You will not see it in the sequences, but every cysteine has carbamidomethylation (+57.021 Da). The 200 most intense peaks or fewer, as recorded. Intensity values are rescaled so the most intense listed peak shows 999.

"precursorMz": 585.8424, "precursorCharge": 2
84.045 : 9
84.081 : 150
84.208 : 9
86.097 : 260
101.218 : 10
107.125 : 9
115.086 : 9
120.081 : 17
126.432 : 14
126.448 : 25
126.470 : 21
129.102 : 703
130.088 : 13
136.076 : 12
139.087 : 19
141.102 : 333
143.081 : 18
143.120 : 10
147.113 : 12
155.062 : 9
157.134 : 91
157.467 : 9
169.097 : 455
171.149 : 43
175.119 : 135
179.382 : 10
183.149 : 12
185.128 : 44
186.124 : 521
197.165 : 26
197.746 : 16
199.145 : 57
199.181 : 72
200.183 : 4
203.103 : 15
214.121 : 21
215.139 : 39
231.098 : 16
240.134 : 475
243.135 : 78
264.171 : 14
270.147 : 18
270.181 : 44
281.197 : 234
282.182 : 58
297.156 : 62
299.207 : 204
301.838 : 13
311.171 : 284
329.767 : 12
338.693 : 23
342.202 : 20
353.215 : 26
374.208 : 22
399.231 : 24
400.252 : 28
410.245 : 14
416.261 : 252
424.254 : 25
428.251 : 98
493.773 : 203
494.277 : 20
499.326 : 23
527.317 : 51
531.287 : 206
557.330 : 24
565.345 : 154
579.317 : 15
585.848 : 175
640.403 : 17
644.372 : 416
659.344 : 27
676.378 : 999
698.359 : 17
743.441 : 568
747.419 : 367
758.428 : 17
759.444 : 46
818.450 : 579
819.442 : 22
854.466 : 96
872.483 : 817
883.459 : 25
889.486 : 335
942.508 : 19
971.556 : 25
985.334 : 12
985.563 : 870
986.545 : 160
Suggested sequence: GKLEVLDQLR
Estimated confidence: 90%
Lower-ranked matches: none in contention
Modifications: none; Elemental formula: C51H91N15O16; Theoretical neutral mass: 1169.6768 Da; Precursor mass error: -5.6 ppm; Intensity explained: 50%; Bonds covered: 8 of 9; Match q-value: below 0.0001; Stretches of unproven order: Q8-L9
Annotation: y1 175.119, y3 416.261, y4 531.287, y5 644.372, y6 743.441, y7 872.483, y8 985.563, y9++ 557.330, b2 186.124, b3 299.207, b4 428.251, b5 527.317, b6 640.403, y3-NH3 399.231, y7-H2O 854.466, b2-NH3 169.097, b3-H2O 281.197, b3-NH3 282.182, a4 400.252, a5 499.326, parent++ 585.848, int(LE-CO) 215.139, int(LE) 243.135, int(LEV) 342.202, imm(E-H2O) 84.045, imm(K-NH3) 84.081, imm(L/I) 86.097

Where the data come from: Sample origin: Sordaria macrospora. The proteins had been digested by trypsin.